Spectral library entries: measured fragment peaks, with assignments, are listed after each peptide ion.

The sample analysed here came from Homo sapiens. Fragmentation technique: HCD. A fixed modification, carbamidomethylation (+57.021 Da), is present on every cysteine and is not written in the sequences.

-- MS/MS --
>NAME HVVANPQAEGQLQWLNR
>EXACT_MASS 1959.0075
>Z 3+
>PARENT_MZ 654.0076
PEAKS
159.09 5.3 "immonium W"
169.06 9.4
175.12 13.4 "y1"
186.09 29.1 "int(AN)"
201.09 9.3 "int(AE)"
209.14 13.6 "a2"
226.12 36.4 "int(PQ)"
237.13 21.7 "b2"
242.15 5.6 "int(QL)"
257.12 20.8
258.11 5.7 "int(AEG)"
272.14 6.7 "y2-NH3"
289.16 24.4 "y2"
297.12 7.4
297.15 5.1 "int(PQA)"
299.17 5.0 "int(GQL)"
309.67 25.3 "b6 2+"
318.18 32.7
336.20 10.2 "b3"
365.19 19.7 "b7-NH3 2+"
370.21 6.4 "int(QLQ)"
373.70 24.8 "b7 2+"
396.10 5.4
402.25 23.8 "y3"
407.24 11.4 "b4"
409.22 26.3 "b8 2+"
473.74 5.8 "b9 2+"
476.26 6.3
476.28 7.7
487.94 5.5
488.28 6.2
493.29 5.0 "a5"
504.26 4.7 "b5-NH3"
519.29 14.0
521.28 100.0 "b5"
572.30 5.8 "y9 2+"
588.33 47.5 "y4"
611.28 4.9 "int(PQAEGQ)"
613.34 8.3
635.36 4.4
642.66 5.2
648.33 15.2 "precursor-NH3 3+"
699.36 6.5 "y5-NH3"
714.39 12.3
716.38 44.6 "y5"
720.38 5.1 "y12 2+"
720.87 5.3 "y12 2+ isotope"
722.41 4.6
731.41 26.1
746.39 18.2 "b7"
817.43 17.8 "b8"
827.48 10.0
829.47 33.9 "y6"
940.56 14.0
946.48 7.5 "b9"
957.52 13.0 "y7"
997.52 6.1 "y8-NH3"
1014.55 43.7 "y8"
1039.63 4.9
1126.58 5.0
1131.55 9.7 "b11"
1143.59 28.4 "y9"
1197.61 4.8 "y10-NH3"
1214.63 36.2 "y10"
Confidence: secure